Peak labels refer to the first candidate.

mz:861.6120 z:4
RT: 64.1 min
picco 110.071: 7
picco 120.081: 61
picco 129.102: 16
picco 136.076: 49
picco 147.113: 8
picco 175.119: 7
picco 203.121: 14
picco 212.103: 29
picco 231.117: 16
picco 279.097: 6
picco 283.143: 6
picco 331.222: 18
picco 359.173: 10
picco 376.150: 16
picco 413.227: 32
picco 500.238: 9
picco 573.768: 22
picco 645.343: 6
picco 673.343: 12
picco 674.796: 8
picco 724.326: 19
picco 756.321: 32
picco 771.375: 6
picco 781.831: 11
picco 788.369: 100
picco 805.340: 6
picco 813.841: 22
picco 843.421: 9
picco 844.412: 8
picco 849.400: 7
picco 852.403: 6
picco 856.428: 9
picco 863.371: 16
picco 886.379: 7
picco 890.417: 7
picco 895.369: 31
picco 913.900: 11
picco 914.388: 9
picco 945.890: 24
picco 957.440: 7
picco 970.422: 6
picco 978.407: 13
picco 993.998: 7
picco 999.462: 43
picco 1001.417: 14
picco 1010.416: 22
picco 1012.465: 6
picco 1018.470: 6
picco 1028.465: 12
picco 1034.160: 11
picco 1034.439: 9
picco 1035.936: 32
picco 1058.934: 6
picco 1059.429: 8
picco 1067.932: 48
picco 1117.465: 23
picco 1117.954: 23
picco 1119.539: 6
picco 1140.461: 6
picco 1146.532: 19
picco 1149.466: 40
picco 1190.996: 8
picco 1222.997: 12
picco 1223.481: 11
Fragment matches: y1 at 175.119, y2 at 331.222, y11^2 at 674.796, y12^2 at 756.321, y13^2 at 813.841, y14^2 at 895.369, y15^2 at 945.890, y16^2 at 1010.416, y17^2 at 1067.932, y18^2 at 1149.466, y19^2 at 1222.997, b4 at 413.227, b6 at 673.343, b7 at 788.369, b9 at 999.462, b9^2 at 500.238, b10 at 1146.532, b10^2 at 573.768, y12-64^2 at 724.326, y14-64^2 at 863.371, y14-18^2 at 886.379, y15-64^2 at 913.900, y16-18^2 at 1001.417, y17-64^2 at 1035.936, y17-18^2 at 1058.934, y17-17^2 at 1059.429, y18-64^2 at 1117.465, y18-18^2 at 1140.461, y19-64^2 at 1190.996, int(PN) at 212.103, int(YD) at 279.097, int(PNF) at 359.173, int(PYD) at 376.150, imm(F) at 120.081, imm(Y) at 136.076
Assignment: GRAQPYDPNFYDETYDYGGFTM[Oxidation]MFDDRR
Assignment confidence: 50%
Next best: GRAQPYDPNFYDETYDYGGFTMM[Oxidation]FDDRR, 50%
The doubt is over which residue is modified.

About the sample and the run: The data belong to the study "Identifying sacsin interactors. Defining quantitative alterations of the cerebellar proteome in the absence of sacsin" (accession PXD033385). Organisms in this study: Homo sapiens and Mus musculus. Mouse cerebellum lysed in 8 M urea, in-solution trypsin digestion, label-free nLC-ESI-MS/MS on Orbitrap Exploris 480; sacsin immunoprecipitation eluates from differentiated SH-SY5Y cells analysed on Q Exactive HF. Conditions of this sample: strain: C57BL/6; material: cerebellum; genotype: Sacs knockout; extract: whole tissue lysate (8 M urea); method: Orbitrap Exploris 480. The proteins had been digested by trypsin. Fragmentation type: HCD.